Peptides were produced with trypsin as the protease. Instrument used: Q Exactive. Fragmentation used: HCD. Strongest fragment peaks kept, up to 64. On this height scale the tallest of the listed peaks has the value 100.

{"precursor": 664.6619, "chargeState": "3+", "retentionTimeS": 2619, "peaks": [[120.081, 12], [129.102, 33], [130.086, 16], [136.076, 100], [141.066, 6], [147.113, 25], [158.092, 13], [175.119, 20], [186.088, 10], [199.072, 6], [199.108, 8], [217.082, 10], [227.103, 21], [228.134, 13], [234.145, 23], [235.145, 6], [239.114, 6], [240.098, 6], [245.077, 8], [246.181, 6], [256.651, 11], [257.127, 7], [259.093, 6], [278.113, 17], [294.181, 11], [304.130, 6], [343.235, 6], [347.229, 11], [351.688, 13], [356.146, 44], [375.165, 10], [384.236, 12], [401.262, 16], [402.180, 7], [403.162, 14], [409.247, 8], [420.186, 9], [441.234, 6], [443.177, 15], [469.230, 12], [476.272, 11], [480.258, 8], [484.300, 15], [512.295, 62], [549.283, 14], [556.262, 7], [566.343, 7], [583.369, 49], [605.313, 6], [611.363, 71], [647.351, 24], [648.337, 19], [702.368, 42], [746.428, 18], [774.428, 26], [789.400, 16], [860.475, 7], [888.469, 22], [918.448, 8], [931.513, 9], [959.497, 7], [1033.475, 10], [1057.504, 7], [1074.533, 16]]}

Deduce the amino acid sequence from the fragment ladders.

For the precursor at m/z 664.6619 in charge state 3+, the neutral mass is 1990.964 Da.

y series, C-terminal residue first, counted from water plus a proton (19.018):
y1 147.113: +128.095 = K
y2 234.145: +87.032 = S
y3 347.229: +113.084 = L/I
y4 476.272: +129.043 = E
y5 605.313: +129.041 = E
y6 702.368: +97.055 = P
y7 789.400: +87.032 = S
y8 918.448: +129.048 = E
y9 1033.475: +115.027 = D
MH+ - last y ion: 958.50 = a stretch that the mass alone does not identify

b ions: N-terminus first, starting mass one proton (1.007):
b? 384.236: +383.229 = a stretch that the mass alone does not identify
b? 512.295: +128.059 = Q
b? 611.363: +99.068 = V
b? 774.428: +163.065 = Y
b? 888.469: +114.041 = N
b? 1074.533: +186.064 = possibly W, or A + D, or E + G

b 888.469 plus y 1033.475 differs from the neutral mass plus two protons by 71.03 = A

Combined: [383.229 Da]QVYNADESPEELSK. These steps give only the mass of each gap. L = Leu or Ile.

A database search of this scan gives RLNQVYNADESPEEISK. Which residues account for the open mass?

383.229 = RLN (calculated 383.228)
The whole peptide comes to 1990.960 Da, against 1990.964 measured.

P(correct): 0.99
Interpreted peaks: 129.102 = y1-H2O; 130.086 = y1-NH3; 136.076 = imm(Y); 147.113 = y1; 158.092 = int(NA-CO); 186.088 = int(NA); 199.072 = int(ES-H2O); 199.108 = int(PE-CO); 217.082 = int(ES); 227.103 = int(PE); 228.134 = int(LN); 234.145 = y2; 245.077 = int(DE); 256.651 = b4 2+; 259.093 = int(EE); 278.113 = int(YN); 347.229 = y3; 351.688 = y6 2+; 356.146 = int(PEE); 384.236 = b3; 443.177 = int(ESPE); 469.230 = int(PEEI); 476.272 = y4; 480.258 = b8 2+; 484.300 = a4; 512.295 = b4; 556.262 = int(PEEIS); 583.369 = a5; 605.313 = y5; 611.363 = b5; 702.368 = y6; 746.428 = a6; 774.428 = b6; 789.400 = y7; 860.475 = a7; 888.469 = b7; 918.448 = y8; 1033.475 = y9; 1057.504 = b9-NH3; 1074.533 = b9